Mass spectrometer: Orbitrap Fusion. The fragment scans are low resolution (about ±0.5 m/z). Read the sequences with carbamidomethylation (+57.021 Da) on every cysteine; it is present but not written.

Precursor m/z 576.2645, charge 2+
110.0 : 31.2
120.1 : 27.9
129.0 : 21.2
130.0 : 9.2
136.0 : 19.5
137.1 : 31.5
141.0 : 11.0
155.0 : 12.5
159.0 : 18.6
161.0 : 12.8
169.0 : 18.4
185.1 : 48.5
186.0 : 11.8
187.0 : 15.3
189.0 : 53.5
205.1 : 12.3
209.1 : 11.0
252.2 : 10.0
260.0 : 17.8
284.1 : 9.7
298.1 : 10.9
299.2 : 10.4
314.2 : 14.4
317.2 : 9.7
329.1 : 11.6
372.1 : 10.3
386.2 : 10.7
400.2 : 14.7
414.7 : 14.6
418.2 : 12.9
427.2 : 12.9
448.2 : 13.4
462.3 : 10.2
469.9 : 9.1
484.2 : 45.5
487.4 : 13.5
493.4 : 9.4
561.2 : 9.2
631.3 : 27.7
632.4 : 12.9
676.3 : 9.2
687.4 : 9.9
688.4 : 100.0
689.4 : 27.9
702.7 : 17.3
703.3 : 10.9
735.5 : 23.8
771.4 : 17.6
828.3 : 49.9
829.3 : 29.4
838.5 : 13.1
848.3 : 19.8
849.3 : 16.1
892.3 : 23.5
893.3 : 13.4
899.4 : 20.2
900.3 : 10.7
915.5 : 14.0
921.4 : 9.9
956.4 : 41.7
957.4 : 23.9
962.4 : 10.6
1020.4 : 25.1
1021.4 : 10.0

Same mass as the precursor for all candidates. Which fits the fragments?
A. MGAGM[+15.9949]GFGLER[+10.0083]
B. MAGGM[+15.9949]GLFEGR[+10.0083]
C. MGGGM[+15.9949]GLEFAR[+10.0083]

Candidate A: MGAGM[+15.9949]GFGLER[+10.0083].

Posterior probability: 0.99
Interpreted peaks:
y1 185.1
y2 314.2
y3 427.2
y4 484.2
y5 631.3
y6 688.4
y7²⁺ 418.2
y8 892.3
y10 1020.4
b2 189.0
b3 260.0
b4 317.2
a2 161.0
immonium F 120.1
y5 13C 632.4
y6 13C 689.4
y8 13C 893.3
y10 13C 1021.4